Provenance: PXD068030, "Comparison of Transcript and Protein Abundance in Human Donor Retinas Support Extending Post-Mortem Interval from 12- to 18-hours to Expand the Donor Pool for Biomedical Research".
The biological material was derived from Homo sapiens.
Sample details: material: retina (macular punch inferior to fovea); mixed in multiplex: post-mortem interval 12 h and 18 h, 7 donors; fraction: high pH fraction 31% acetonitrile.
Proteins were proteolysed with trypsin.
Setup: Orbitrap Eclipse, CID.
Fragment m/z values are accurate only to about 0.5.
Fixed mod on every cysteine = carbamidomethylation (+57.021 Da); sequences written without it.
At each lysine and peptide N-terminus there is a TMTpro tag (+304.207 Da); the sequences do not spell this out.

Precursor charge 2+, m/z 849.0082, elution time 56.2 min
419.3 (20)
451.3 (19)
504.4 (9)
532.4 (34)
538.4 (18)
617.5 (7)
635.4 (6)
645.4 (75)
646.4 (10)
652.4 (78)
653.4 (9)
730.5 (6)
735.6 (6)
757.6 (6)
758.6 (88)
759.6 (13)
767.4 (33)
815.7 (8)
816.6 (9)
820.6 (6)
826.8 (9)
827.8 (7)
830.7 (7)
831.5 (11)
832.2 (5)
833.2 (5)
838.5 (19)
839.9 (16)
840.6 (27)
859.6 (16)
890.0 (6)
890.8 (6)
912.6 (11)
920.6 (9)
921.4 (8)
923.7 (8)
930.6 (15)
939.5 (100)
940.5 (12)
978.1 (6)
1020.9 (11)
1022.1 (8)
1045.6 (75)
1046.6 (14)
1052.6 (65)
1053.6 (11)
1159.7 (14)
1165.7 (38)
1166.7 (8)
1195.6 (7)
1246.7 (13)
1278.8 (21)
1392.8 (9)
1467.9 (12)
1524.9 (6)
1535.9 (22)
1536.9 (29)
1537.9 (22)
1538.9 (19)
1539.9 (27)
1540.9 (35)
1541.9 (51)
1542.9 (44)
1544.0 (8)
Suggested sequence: NLLITADNSK [confident]
Calculated monoisotopic mass: 1696.0016 Da
Error: +0.1 ppm
Intensity explained: 66%
Bonds covered: 9 of 9
Protein match: Sodium-driven chloride bicarbonate exchanger (SLC4A10, Q6U841)
Position in protein: 1096-1105
Organism: Homo sapiens
Precursor neutral mass: 1696.002 Da
Order not shown by the fragments: none
Matched peaks: 419.3 is b1+; 451.3 is y1+; 504.4 is a2+; 532.4 is b2+; 538.4 is y2+; 617.5 is a3+; 635.4 is y3-NH3+; 645.4 is b3+; 646.4 is b3+ M+1; 652.4 is y3+; 653.4 is y3+ M+1; 730.5 is a4+; 758.6 is b4+; 759.6 is b4+ M+1; 767.4 is y4+; 820.6 is y5-H2O+; 838.5 is y5+; 839.9 is parent-H2O++; 859.6 is b5+; 912.6 is b6-H2O+; 930.6 is b6+; 939.5 is y6+; 940.5 is y6+ M+1; 1045.6 is b7+; 1046.6 is b7+ M+1; 1052.6 is y7+; 1053.6 is y7+ M+1; 1159.7 is b8+; 1165.7 is y8+; 1166.7 is y8+ M+1; 1246.7 is b9+; 1278.8 is y9+